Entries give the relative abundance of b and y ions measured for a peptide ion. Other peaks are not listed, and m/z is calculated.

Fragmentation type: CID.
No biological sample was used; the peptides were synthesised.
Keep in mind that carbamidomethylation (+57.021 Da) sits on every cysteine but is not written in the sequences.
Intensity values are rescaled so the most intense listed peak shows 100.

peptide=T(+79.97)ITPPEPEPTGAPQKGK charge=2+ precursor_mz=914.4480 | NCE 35
'557.341': 4 <y5>
'668.349': 2 <y13++>
'685.399': 1 <y7>
'716.875': 100 <y14++>
'767.399': 20 <y15++>
'816.354': 2 <b7>
'823.941': 6 <y16++>
'883.500': 7 <y9>
'1109.595': 8 <y11>
'1335.690': 1 <y13>
'1432.743': 2 <y14>

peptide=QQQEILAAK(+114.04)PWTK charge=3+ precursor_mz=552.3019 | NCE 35
'248.160': 2 <y2>
'257.124': 2 <b2>
'266.150': 1 <y4++>
'385.183': 20 <b3>
'387.219': 14 <y5++>
'422.737': 39 <y6++>
'434.240': 2 <y3>
'458.256': 68 <y7++>
'514.798': 59 <y8++>
'531.293': 100 <y4>
'562.807': 5 <b9++>
'571.340': 11 <y9++>
'611.333': 5 <b10++>
'627.310': 24 <b5>
'635.861': 11 <y10++>
'699.891': 13 <y11++>
'704.373': 2 <b11++>
'740.394': 14 <b6>
'754.896': 5 <b12++>
'763.920': 2 <y12++>
'773.430': 23 <y5>
'811.431': 9 <b7>
'844.468': 24 <y6>
'882.468': 10 <b8>
'915.505': 20 <y7>
'1028.589': 3 <y8>

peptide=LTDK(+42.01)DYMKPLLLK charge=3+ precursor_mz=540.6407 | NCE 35
'187.144': 4 <y3++>
'215.139': 4 <b2>
'330.166': 1 <b3>
'503.312': 10 <y8++>
'519.252': 11 <b8++>
'560.825': 2 <y9++>
'583.418': 3 <y5>
'615.298': 3 <b5>
'624.321': 5 <b10++>
'645.878': 6 <y10++>
'680.863': 18 <b11++>
'703.392': 100 <y11++>
'737.405': 3 <b12++>
'753.915': 54 <y12++>
'909.402': 1 <b7>

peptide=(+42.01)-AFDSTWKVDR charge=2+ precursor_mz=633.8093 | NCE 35
'261.123': 7 <b2>
'290.146': 13 <y2>
'352.198': 8 <y5++>
'376.150': 16 <b3>
'389.214': 35 <y3>
'402.722': 5 <y6++>
'446.238': 100 <y7++>
'463.182': 8 <b4>
'503.751': 22 <y8++>
'517.309': 37 <y4>
'564.230': 4 <b5>
'577.285': 90 <y9++>
'703.389': 51 <y5>
'750.309': 5 <b6>
'804.436': 33 <y6>
'878.404': 3 <b7>
'891.468': 33 <y7>
'977.473': 9 <b8>
'1006.495': 28 <y8>
'1092.500': 30 <b9>
'1153.564': 3 <y9>

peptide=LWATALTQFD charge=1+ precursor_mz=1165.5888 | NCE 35
'371.208': 1 <b3>
'409.172': 3 <y3>
'472.255': 2 <b4>
'510.219': 4 <y4>
'543.293': 12 <b5>
'623.304': 13 <y5>
'656.377': 36 <b6>
'694.341': 12 <y6>
'757.424': 27 <b7>
'795.388': 16 <y7>
'866.425': 16 <y8>
'885.483': 83 <b8>
'1032.551': 100 <b9>
'1052.505': 9 <y9>

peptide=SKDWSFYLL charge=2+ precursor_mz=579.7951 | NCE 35
'216.134': 9 <b2>
'245.186': 21 <y2>
'259.124': 2 <b4++>
'302.640': 9 <b5++>
'331.161': 6 <b3>
'376.174': 5 <b6++>
'408.249': 22 <y3>
'457.706': 23 <b7++>
'514.248': 100 <b8++>
'517.241': 27 <b4>
'536.279': 15 <y8++>
'555.318': 11 <y4>
'604.273': 8 <b5>
'642.350': 17 <y5>
'751.341': 29 <b6>
'828.429': 4 <y6>
'914.404': 31 <b7>
'943.456': 6 <y7>
'1027.488': 51 <b8>

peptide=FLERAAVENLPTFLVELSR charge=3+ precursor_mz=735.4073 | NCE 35
'261.160': 2 <b2>
'262.151': 5 <y2>
'344.692': 1 <b6++>
'358.719': 2 <y6++>
'375.235': 7 <y3>
'390.202': 2 <b3>
'394.227': 3 <b7++>
'432.253': 3 <y7++>
'458.748': 5 <b8++>
'482.777': 2 <y8++>
'504.278': 19 <y4>
'515.769': 33 <b9++>
'531.303': 70 <y9++>
'546.303': 5 <b4>
'572.311': 64 <b10++>
'587.845': 6 <y10++>
'603.346': 23 <y5>
'617.341': 5 <b5>
'620.838': 17 <b11++>
'644.867': 8 <y11++>
'671.362': 15 <b12++>
'688.378': 15 <b6>
'709.388': 18 <y12++>
'716.430': 16 <y6>
'744.896': 7 <b13++>
'758.922': 5 <y13++>
'787.446': 12 <b7>
'794.441': 3 <y14++>
'801.438': 21 <b14++>
'829.959': 6 <y15++>
'850.972': 10 <b15++>
'863.499': 12 <y7>
'908.010': 14 <y16++>
'915.493': 14 <b16++>
'916.489': 16 <b8>
'964.546': 11 <y8>
'972.035': 9 <b17++>
'972.531': 20 <y17++>
'1015.552': 15 <b18++>
'1029.073': 2 <y18++>
'1030.532': 21 <b9>
'1061.599': 100 <y9>
'1143.616': 45 <b10>
'1174.683': 2 <y10>
'1341.716': 1 <b12>

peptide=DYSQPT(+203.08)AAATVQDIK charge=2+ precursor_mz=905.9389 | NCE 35
'260.197': 3 <y2>
'279.098': 23 <b2>
'366.130': 17 <b3>
'375.224': 12 <y3>
'458.759': 2 <y9++>
'494.188': 53 <b4>
'503.282': 37 <y4>
'591.241': 4 <b5>
'602.351': 21 <y5>
'659.348': 9 <y11++>
'703.398': 65 <y6>
'723.378': 15 <y12++>
'766.894': 17 <y13++>
'774.436': 64 <y7>
'845.473': 67 <y8>
'916.510': 18 <y9>
'1220.637': 4 <y10>
'1317.690': 100 <y11>
'1436.654': 1 <b12>
'1445.748': 1 <y12>
'1551.681': 4 <b13>
'1664.765': 3 <b14>

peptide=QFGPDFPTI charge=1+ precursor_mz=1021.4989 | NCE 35
'330.202': 37 <y3>
'477.271': 27 <y4>
'545.235': 15 <b5>
'689.350': 44 <y6>
'692.304': 100 <b6>
'746.372': 96 <y7>
'789.357': 6 <b7>
'890.404': 21 <b8>
'893.440': 8 <y8>

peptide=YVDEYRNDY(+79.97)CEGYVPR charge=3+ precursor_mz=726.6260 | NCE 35
'263.139': 5 <b2>
'272.172': 5 <y2>
'371.240': 7 <y3>
'378.166': 2 <b3>
'440.703': 2 <y7++>
'507.209': 2 <b4>
'534.303': 6 <y4>
'591.325': 22 <y5>
'649.740': 6 <b9++>
'670.272': 3 <b5>
'720.367': 7 <y6>
'754.803': 5 <y11++>
'794.277': 14 <b11++>
'822.787': 8 <b12++>
'826.373': 1 <b6>
'836.335': 12 <y12++>
'880.398': 7 <y7>
'900.856': 5 <y13++>
'904.319': 9 <b13++>
'940.416': 2 <b7>
'953.853': 9 <b14++>
'958.369': 100 <y14++>
'1007.904': 3 <y15++>
'1055.443': 1 <b8>
'1123.428': 1 <y8>
'1298.473': 3 <b9>

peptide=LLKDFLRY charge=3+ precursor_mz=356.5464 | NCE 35
'182.081': 3 <y1>
'226.137': 2 <y3++>
'227.175': 6 <b2>
'235.652': 2 <b4++>
'299.671': 3 <y4++>
'309.186': 2 <b5++>
'338.182': 9 <y2>
'421.232': 48 <y6++>
'443.779': 5 <b7++>
'451.266': 7 <y3>
'477.774': 100 <y7++>
'598.335': 2 <y4>
'617.366': 1 <b5>
'713.362': 3 <y5>

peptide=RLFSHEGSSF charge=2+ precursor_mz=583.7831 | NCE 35
'253.118': 20 <y2>
'270.192': 4 <b2>
'321.180': 14 <b5++>
'340.150': 4 <y3>
'385.701': 49 <b6++>
'397.172': 3 <y4>
'414.212': 96 <b7++>
'417.261': 22 <b3>
'449.190': 87 <y8++>
'457.728': 80 <b8++>
'501.244': 90 <b9++>
'504.293': 22 <b4>
'505.733': 4 <y9++>
'526.214': 20 <y5>
'641.352': 100 <b5>
'663.273': 12 <y6>
'750.305': 13 <y7>
'770.394': 71 <b6>
'827.416': 19 <b7>
'897.374': 9 <y8>
'914.448': 12 <b8>
'1001.480': 3 <b9>
'1010.458': 1 <y9>